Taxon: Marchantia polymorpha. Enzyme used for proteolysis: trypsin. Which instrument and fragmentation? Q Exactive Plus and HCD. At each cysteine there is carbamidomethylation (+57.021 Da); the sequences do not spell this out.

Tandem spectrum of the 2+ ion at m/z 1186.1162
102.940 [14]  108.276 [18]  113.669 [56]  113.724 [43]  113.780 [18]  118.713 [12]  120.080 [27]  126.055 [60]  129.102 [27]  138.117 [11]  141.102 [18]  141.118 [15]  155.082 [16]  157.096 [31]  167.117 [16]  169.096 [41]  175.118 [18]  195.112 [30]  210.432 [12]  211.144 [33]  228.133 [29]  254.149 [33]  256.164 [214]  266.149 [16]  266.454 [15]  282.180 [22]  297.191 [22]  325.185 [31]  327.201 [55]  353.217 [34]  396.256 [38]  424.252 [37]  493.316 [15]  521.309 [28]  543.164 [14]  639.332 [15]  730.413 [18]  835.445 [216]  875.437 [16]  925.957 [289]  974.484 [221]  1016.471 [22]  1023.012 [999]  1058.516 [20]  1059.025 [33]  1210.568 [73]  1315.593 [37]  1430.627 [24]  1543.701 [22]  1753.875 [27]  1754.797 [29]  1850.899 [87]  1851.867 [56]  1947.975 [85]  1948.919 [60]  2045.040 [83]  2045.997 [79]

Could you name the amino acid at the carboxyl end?
That is arginine (R).

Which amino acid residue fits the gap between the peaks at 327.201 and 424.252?
With a residue mass of 97.053, proline (P) matches the gap of 97.051.

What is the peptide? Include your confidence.
- GVVAPPPPLLDFSMDPVYLMGR, 0.99

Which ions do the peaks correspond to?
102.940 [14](unassigned)  108.276 [18](unassigned)  113.669 [56](unassigned)  113.724 [43](unassigned)  113.780 [18](unassigned)  118.713 [12](unassigned)  120.080 [27](Imm-F)  126.055 [60](unassigned)  129.102 [27](a2)  138.117 [11](unassigned)  141.102 [18](internal-AP-CO)  141.118 [15](unassigned)  155.082 [16](unassigned)  157.096 [31](b2)  167.117 [16](internal-PP-CO)  169.096 [41](internal-AP)  175.118 [18](y1)  195.112 [30](internal-PP)  210.432 [12](unassigned)  211.144 [33](internal-PL)  228.133 [29](unassigned)  254.149 [33](unassigned)  256.164 [214](b3)  266.149 [16](internal-APP)  266.454 [15](unassigned)  282.180 [22](unassigned)  297.191 [22](unassigned)  325.185 [31](unassigned)  327.201 [55](b4)  353.217 [34](unassigned)  396.256 [38](a5)  424.252 [37](b5)  493.316 [15](unassigned)  521.309 [28](b6)  543.164 [14](unassigned)  639.332 [15](y5)  730.413 [18](unassigned)  835.445 [216](y7)  875.437 [16](unassigned)  925.957 [289](y16^2)  974.484 [221](y17^2)  1016.471 [22](unassigned)  1023.012 [999](y18^2)  1058.516 [20](y19^2)  1059.025 [33](y19^2 M+1)  1210.568 [73](unassigned)  1315.593 [37](y11)  1430.627 [24](y12)  1543.701 [22](y13)  1753.875 [27](y15)  1754.797 [29](unassigned)  1850.899 [87](y16)  1851.867 [56](unassigned)  1947.975 [85](y17)  1948.919 [60](unassigned)  2045.040 [83](y18)  2045.997 [79](unassigned)